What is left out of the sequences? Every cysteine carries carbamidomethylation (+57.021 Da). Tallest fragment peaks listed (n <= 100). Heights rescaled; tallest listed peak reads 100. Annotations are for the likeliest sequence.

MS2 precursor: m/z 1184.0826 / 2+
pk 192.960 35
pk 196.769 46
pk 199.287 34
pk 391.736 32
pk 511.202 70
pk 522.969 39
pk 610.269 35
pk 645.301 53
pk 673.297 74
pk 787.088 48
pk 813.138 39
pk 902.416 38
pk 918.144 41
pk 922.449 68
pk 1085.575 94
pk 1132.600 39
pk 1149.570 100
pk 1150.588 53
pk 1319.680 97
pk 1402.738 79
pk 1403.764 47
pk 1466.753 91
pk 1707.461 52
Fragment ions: y4 (511.202), y5 +V (610.269), y9 (922.449), y12 +GAV (1149.570), y14 +GL (1319.680), y15 +F (1466.753), y12-64 (1085.575)
Likeliest peptide: VEPGSTCAVFGLGAVGLAAVM[+15.9949]GCK (fairly high, 90%)
Theoretical neutral mass: 2366.1433 Da
Bonds covered: 6 of 23
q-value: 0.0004
Neutral mass: 2366.151 Da
Stretches of unproven order: V1-V9, G11-L12, G13-V15, G16-A19, M21-K24

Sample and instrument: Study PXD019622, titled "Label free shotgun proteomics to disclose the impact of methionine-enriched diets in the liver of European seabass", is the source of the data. Organism: Dicentrarchus labrax. Experimental condition: material: liver; time: 85 days of feeding. The protein sample was treated with trypsin for digestion. Tandem mass spectra were obtained on Q Exactive.